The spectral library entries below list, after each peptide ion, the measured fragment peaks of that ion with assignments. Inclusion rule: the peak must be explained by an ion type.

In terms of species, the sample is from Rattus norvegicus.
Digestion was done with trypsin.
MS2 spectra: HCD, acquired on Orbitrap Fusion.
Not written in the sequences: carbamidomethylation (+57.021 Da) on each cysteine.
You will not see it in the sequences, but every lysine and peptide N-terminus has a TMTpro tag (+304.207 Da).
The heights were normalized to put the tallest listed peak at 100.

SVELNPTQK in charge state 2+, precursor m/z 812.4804
[200.139, 6] internal LN-CO,[228.134, 3] internal LN,[305.214, 38] whole tag,[309.155, 4] internal PTQ-H2O,[327.166, 4] internal PTQ,[364.251, 7] a1,
[392.246, 44] b1,[451.320, 57] y1,[463.320, 11] a2,[473.305, 4] b2-H2O,[491.315, 28] b2,[561.368, 5] y2-H2O,
[562.352, 7] y2-NH3,[579.379, 22] y2,[592.362, 13] a3,[620.357, 81] b3,[662.415, 3] y3-H2O,[680.426, 11] y3,
[705.446, 9] a4,[733.442, 44] b4,[759.468, 8] y4-H2O,[777.479, 100] y4,[803.477, 6] prec-H2O^2,[803.971, 7] prec-NH3^2,
[819.489, 10] a5,[829.473, 4] b5-H2O,[847.484, 74] b5,[874.498, 5] y5-NH3,[891.522, 23] y5,[944.537, 4] b6,
[1004.607, 9] y6,[1045.585, 6] b7,[1133.649, 9] y7,[1173.642, 5] b8
Reliability: 99%

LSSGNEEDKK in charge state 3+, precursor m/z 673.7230
[305.215, 90] whole tag,[390.304, 39] a1,[418.299, 100] b1,[442.315, 57] y2^2,[451.320, 60] y1,[499.828, 13] y3^2,
[505.331, 32] b2,[592.363, 19] b3,[628.872, 8] y5^2,[649.384, 13] b4,[667.720, 13] prec-H2O^3,[757.920, 9] y8^2,
[763.428, 15] b5,[784.925, 13] b9^2,[801.436, 38] y9^2,[883.623, 15] y2,[892.469, 13] b6,[1021.512, 16] b7,
[1136.540, 48] b8
Reliability: 99%

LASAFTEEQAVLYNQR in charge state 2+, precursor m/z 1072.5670
[120.081, 7] F immonium,[136.076, 6] Y immonium,[158.092, 6] y1-NH3,[175.119, 31] y1,[258.108, 7] internal EQ,[286.151, 10] y2-NH3,
[303.177, 9] y2,[305.214, 58] whole tag,[390.304, 51] a1,[400.194, 13] y3-NH3,[417.220, 8] y3,[418.298, 100] b1,
[461.340, 6] a2,[489.336, 46] b2,[548.372, 7] a3,[563.257, 6] y4-NH3,[576.368, 36] b3,[580.284, 16] y4,
[619.410, 7] a4,[629.394, 7] b4-H2O,[647.405, 30] b4,[693.368, 19] y5,[792.437, 9] y6,[794.473, 21] b5,
[863.474, 11] y7,[864.477, 11] y7 isotope,[895.521, 8] b6,[991.532, 16] y8,[1024.563, 10] b7,[1064.064, 12] prec-NH3^2,
[1120.574, 16] y9,[1121.577, 16] y9 isotope,[1153.606, 7] b8,[1249.617, 7] y10,[1250.621, 7] y10 isotope,[1281.665, 6] b9,
[1350.665, 9] y11,[1352.696, 8] b10,[1353.705, 10] b10 isotope,[1655.806, 6] y14,[1726.839, 6] y15
Reliability: 99%

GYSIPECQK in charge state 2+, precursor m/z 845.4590
[227.102, 3] internal PE,[305.214, 23] whole tag,[334.241, 3] a1,[362.236, 19] b1,[387.133, 4] internal PEC,[451.319, 30] y1,
[483.255, 3] y5^2,[497.304, 11] a2,[515.192, 6] internal PECQ,[525.299, 22] b2,[562.351, 4] y2-NH3,[579.378, 9] y2,
[584.336, 11] a3,[594.320, 17] b3-H2O,[612.331, 74] b3,[697.420, 31] a4,[707.404, 17] b4-H2O,[725.415, 46] b4,
[739.409, 20] y3,[868.451, 4] y4,[948.476, 2] y5-NH3,[951.510, 8] b6,[965.503, 100] y5,[1078.589, 4] y6,
[1111.544, 3] b7,[1165.618, 3] y7,[1239.605, 3] b8
Reliability: 99%

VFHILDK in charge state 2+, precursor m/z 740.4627
[223.155, 6] internal HI-CO,[251.150, 7] internal HI,[257.140, 5] internal FH-CO,[285.135, 19] internal FH,[305.214, 45] whole tag,[364.235, 3] internal HIL,
[376.288, 48] a1,[398.219, 12] internal FHI,[404.283, 100] b1,[451.320, 66] y1,[479.261, 5] internal HILD,[523.356, 8] a2,
[551.351, 49] b2,[566.347, 31] y2,[660.416, 25] a3,[679.431, 50] y3,[688.410, 59] b3,[773.499, 7] a4,
[774.503, 10] y4-H2O,[792.515, 20] y4,[801.494, 19] b4,[914.578, 7] b5,[929.574, 11] y5,[1029.606, 10] b6,
[1076.643, 6] y6
Reliability: 99%